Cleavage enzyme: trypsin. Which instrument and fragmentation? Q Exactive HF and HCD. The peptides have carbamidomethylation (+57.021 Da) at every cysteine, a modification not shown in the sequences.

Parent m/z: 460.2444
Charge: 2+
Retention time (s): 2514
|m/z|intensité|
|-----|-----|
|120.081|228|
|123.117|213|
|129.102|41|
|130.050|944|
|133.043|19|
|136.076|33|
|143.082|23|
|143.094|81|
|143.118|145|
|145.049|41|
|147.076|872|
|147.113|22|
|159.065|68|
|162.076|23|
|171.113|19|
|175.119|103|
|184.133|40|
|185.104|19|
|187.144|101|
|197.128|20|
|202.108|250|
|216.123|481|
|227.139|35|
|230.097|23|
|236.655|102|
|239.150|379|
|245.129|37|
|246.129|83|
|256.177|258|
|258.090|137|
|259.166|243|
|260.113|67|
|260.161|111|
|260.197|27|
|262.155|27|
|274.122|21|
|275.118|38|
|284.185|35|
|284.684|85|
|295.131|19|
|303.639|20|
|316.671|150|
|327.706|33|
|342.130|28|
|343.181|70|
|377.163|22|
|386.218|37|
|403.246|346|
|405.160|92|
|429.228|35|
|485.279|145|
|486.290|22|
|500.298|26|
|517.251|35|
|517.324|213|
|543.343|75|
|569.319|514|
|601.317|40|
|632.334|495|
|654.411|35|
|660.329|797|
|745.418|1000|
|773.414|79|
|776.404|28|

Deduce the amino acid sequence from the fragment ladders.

For the precursor at m/z 460.2444 in charge state 2+, the neutral mass is 918.474 Da.

b series, reading in from the N-terminus, initial value a proton (1.007):
b2 256.177: +255.170 = tentatively R + V, order unknown
b3 403.246: +147.069 = F
b4 500.298: +97.052 = P
b5 660.329: +160.031 = C(+57.02)
b6 773.414: +113.085 = L/I
Gap between the last b ion and the whole peptide (MH+, less water): 128.06 = Q

From these steps alone: (255.170 Da)FPCLQ. I and L are not distinguished.

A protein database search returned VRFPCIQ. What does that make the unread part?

Gap 255.170 -> VR (255.170)
The peptide's calculated mass is 918.475 Da.

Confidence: strong, 95%
Labelled peaks:
745.418 → a6+
130.050 → y1-NH3+
147.076 → y1+
660.329 → b5+
632.334 → a5+
239.150 → b2-NH3+
403.246 → b3+
256.177 → b2+
120.081 → imm. F
258.090 → internal-PC
260.161 → y2+
405.160 → internal-FPC
246.129 → internal-CI-CO
773.414 → b6+
386.218 → b3-NH3+
245.129 → internal-FP
500.298 → b4+
230.097 → internal-PC-CO
274.122 → internal-CI
133.043 → imm. C(cam)